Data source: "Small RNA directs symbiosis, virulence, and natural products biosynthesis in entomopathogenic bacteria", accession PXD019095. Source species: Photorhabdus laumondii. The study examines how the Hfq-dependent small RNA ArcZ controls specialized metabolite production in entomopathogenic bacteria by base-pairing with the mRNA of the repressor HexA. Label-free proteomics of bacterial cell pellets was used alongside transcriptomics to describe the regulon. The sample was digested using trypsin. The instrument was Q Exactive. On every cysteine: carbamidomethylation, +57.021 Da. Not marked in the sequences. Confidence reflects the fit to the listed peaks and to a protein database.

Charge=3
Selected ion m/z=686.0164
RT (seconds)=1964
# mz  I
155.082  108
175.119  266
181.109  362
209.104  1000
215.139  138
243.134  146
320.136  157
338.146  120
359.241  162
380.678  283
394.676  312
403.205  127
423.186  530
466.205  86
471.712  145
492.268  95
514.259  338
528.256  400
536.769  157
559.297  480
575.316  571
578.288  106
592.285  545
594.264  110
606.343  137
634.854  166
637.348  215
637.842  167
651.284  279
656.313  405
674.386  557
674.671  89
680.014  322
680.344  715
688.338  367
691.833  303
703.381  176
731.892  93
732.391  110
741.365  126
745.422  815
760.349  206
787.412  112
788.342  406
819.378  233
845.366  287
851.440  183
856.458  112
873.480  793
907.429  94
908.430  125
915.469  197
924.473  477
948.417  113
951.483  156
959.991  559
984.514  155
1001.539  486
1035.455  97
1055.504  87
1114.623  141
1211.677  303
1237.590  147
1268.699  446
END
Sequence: HAEQQGHGPLQQAVSEIAR (0.99)
PTMs: none | Chemical formula: C86H138N30O29 | Calculated mass: 2055.0246 Da | Error: +1.3 ppm | Explained intensity: 82% | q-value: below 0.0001 | Protein: Carbon-nitrogen hydrolase family protein (GPY51_21835, A0A6L9JUK4) | Taxon: Photorhabdus laumondii | Observed mass: 2055.027 Da
Peak annotations:
| m/z | ion |
|---|---|
| 155.082 | internal GP |
| 175.119 | y1 |
| 181.109 | a2 |
| 209.104 | b2 |
| 215.139 | internal EI-CO |
| 243.134 | internal EI |
| 320.136 | b3-H2O |
| 338.146 | b3 |
| 359.241 | y3 |
| 394.676 | b7++ |
| 423.186 | b8++ |
| 466.205 | b4 |
| 471.712 | b9++ |
| 492.268 | y9-H2O++ |
| 528.256 | b10++ |
| 575.316 | y5 |
| 592.285 | b11++ |
| 594.264 | b5 |
| 606.343 | y11++ |
| 634.854 | y12++ |
| 651.284 | b6 |
| 656.313 | b12++ |
| 674.386 | y6 |
| 680.014 | parent-H2O+++ |
| 680.344 | parent-NH3+++ |
| 691.833 | b13++ |
| 703.381 | y13++ |
| 731.892 | y14++ |
| 732.391 | y14++ M+1 |
| 741.365 | b14++ |
| 745.422 | y7 |
| 760.349 | a7 |
| 787.412 | y15-NH3++ |
| 788.342 | b7 |
| 845.366 | b8 |
| 851.440 | y16-NH3++ |
| 856.458 | y8-NH3 |
| 873.480 | y8 |
| 915.469 | y17-H2O++ |
| 924.473 | y17++ |
| 951.483 | y18-NH3++ |
| 959.991 | y18++ |
| 984.514 | y9-NH3 |
| 1001.539 | y9 |
| 1055.504 | b10 |
| 1114.623 | y10 |
| 1211.677 | y11 |
| 1268.699 | y12 |